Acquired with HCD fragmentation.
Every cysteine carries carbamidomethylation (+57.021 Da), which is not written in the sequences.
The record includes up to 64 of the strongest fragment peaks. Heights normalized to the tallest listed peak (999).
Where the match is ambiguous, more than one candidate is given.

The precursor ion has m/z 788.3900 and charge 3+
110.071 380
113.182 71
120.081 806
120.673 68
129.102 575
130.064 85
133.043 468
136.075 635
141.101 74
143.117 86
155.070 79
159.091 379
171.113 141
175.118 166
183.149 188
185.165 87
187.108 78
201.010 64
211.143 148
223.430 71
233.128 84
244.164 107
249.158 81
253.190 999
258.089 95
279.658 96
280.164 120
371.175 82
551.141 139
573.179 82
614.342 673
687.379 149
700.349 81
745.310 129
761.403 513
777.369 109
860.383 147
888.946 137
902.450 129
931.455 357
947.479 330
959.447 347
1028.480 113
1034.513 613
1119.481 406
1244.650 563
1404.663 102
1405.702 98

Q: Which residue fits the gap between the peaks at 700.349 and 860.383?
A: Gap: 160.034 | Match: cysteine (C) with carbamidomethylation | Residue mass: 160.031

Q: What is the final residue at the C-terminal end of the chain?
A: Arginine (R).

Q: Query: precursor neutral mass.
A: The neutral mass is 2362.148 Da, from (m/z − 1.00728) × 3.

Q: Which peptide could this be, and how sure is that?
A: ARNPFNCVCPLSWFGPWVR
Assignment confidence: probable

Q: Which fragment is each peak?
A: imm F (120.081), imm C(cam) (133.043), imm W (159.091), y1 (175.118), internal PL-28 (183.149), internal PL (211.143), internal CP (258.089), internal CPL (371.175), y5 (614.342), b6 (700.349), y6 (761.403), b7 (860.383), a8 (931.455), y7 (947.479), b8 (959.447), y8 (1034.513), b9 (1119.481), y10 (1244.650), y11 (1404.663)